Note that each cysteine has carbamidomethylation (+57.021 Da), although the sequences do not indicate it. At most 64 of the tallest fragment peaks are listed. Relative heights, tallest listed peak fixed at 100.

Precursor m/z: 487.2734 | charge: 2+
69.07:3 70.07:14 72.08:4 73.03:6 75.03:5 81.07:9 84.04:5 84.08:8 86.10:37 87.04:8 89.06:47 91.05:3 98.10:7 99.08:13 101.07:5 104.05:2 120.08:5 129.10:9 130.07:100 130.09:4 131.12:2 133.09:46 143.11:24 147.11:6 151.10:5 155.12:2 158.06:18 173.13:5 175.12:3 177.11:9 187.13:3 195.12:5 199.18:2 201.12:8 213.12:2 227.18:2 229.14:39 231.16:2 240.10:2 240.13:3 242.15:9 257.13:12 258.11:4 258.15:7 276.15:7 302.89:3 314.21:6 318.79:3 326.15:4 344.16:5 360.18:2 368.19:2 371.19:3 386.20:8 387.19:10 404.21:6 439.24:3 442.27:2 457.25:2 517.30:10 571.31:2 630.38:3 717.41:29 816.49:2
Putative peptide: [Delta:H(2)C(2)]-MVSLLQEK 0.90
Intensity explained: 62%
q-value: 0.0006
Measured neutral mass: 972.532 Da
Order taken from the database: none
Peak assignments: y1 +K = 147.11; y2 +E = 276.15; y3 +Q = 404.21; y4 +L = 517.30; y5 +L = 630.38; y6 +S = 717.41; y7 +V = 816.49; b1 +[Delta:H(2)C(2)]-M = 158.06; b2 +V = 257.13; b3 +S = 344.16; b4 +L = 457.25; y1-H2O = 129.10; y1-NH3 = 130.09; y2-H2O = 258.15; y3-H2O = 386.20; y3-NH3 = 387.19; b3-H2O = 326.15; b4-H2O = 439.24; a1 = 130.07; a2 = 229.14; int SL-CO = 173.13; int LL-CO = 199.18; int SL = 201.12; int LL = 227.18; int QE-H2O = 240.10; int LQ = 242.15; int QE = 258.11; int SLL = 314.21; int LQE = 371.19; int SLLQ = 442.27; imm V = 72.08; imm E-H2O = 84.04; imm K-NH3 = 84.08; imm L/I = 86.10; imm Q = 101.07; imm M = 104.05

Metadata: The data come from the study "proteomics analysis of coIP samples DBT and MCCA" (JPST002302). Origin (species): Mus musculus. Sample conditions: genotype: wild type; treatment: IgG control pull-down. The peptides result from digestion with trypsin. The fragmentation method was HCD, and the measurements were made on Q Exactive.